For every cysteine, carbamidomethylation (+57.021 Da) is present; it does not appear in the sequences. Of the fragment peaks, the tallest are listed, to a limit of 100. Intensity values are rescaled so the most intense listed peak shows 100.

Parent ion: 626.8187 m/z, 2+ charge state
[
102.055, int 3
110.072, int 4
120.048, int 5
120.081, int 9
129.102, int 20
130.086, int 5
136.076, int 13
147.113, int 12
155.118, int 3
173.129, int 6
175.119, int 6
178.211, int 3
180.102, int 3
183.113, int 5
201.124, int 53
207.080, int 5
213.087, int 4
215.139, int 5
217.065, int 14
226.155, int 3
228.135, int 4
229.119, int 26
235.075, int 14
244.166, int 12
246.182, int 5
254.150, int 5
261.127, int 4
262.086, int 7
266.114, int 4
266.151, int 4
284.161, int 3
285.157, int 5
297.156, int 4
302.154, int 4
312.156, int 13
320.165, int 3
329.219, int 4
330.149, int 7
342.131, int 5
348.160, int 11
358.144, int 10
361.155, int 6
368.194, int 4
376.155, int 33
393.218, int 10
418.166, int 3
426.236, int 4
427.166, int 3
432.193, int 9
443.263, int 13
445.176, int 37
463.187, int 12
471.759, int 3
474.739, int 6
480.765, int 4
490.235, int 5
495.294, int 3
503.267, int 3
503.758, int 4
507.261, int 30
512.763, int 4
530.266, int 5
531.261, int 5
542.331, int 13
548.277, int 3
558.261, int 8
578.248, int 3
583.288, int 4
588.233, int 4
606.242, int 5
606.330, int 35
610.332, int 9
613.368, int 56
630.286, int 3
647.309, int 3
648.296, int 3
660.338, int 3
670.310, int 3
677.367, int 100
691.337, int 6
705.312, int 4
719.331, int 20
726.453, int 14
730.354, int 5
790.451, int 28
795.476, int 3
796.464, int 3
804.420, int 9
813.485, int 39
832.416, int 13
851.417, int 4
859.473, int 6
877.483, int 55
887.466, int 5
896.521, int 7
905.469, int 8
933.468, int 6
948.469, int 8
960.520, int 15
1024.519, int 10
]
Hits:
  DLM[+15.9949]SIAVNM[+15.9949]VK - 0.99
PTMs: oxidation on M3 and oxidation on M9
Elemental formula: C52H93N13O18S2
Precursor mass error: +2.0 ppm
Intensity explained: 71%
Residues whose order the peaks leave open: D1-L2
Assigned peaks:
* 147.113 = y1+
* 246.182 = y2+
* 393.218 = y3+
* 507.261 = y4+
* 606.330 = y5+
* 677.367 = y6+
* 790.451 = y7+
* 877.483 = y8+
* 1024.519 = y9+
* 512.763 = y9++
* 229.119 = b2+
* 376.155 = b3+
* 463.187 = b4+
* 647.309 = b6+
* 129.102 = y1-H2O+
* 130.086 = y1-NH3+
* 329.219 = y3-CH4SO+
* 443.263 = y4-CH4SO+
* 490.235 = y4-NH3+
* 542.331 = y5-CH4SO+
* 613.368 = y6-CH4SO+
* 660.338 = y6-NH3+
* 726.453 = y7-CH4SO+
* 813.485 = y8-CH4SO+
* 859.473 = y8-H2O+
* 960.520 = y9-CH4SO+
* 480.765 = y9-CH4SO++
* 503.758 = y9-H2O++
* 312.156 = b3-CH4SO+
* 358.144 = b3-H2O+
* 445.176 = b4-H2O+
* 558.261 = b5-H2O+
* 201.124 = a2+
* 348.160 = a3+
* 207.080 = internal M[+15.9949]S-CO
* 217.065 = internal M[+15.9949]S-H2O
* 235.075 = internal M[+15.9949]S
* 261.127 = internal LM[+15.9949]
* 262.086 = internal NM[+15.9949]
* 285.157 = internal AVN
* 361.155 = internal VNM[+15.9949]
* 432.193 = internal AVNM[+15.9949]

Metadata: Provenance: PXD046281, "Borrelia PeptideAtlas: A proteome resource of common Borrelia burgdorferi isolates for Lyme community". Organism: Borreliella burgdorferi. Sample details: run type: fraction series; strain: B31-5A4; extract: total proteome, high pH reversed-phase fractionation; fraction: fraction 12.